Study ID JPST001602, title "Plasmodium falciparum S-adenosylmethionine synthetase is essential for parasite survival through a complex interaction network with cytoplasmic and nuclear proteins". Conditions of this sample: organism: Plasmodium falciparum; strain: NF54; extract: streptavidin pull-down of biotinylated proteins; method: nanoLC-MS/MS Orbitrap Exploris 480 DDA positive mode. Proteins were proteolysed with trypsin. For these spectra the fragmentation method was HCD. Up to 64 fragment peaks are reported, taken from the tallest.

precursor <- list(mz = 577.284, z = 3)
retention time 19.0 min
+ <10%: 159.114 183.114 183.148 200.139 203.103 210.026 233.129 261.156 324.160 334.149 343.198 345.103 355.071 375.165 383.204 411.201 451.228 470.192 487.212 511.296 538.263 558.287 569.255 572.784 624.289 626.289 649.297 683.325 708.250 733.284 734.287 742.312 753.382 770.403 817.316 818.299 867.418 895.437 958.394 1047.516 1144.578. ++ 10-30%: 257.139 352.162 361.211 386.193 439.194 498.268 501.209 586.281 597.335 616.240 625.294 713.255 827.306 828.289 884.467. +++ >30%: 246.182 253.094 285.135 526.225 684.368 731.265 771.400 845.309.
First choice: KDENVPYNMQHLNK
Assignment confidence: 0.90
Mods: none; Explained intensity: 16%; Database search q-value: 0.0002; Neutral mass: 1728.830 Da; Order taken from the database: K1-N4, Y7-N8, M9-Q10, H11-L12, N13-K14
Ions assigned:
y2 261.156
b5-NH3^2 285.135
b4-NH3 470.192
b4 487.212
y4 511.296
a5 558.287
b5-NH3 569.255
y9^2 572.784
b5 586.281
b6 683.325
y6-NH3 753.382
y6 770.403
y7-NH3 867.418
y8 1047.516
y9 1144.578
Probably co-isolated: HFTDDDNISSVHDVK [z=3] - y2 246.182, y3 361.211, y4 498.268, b4 501.209, y5 597.335, b5 616.240, y6 684.368, b6 731.265, y7 771.400, b7 845.309, b8 958.394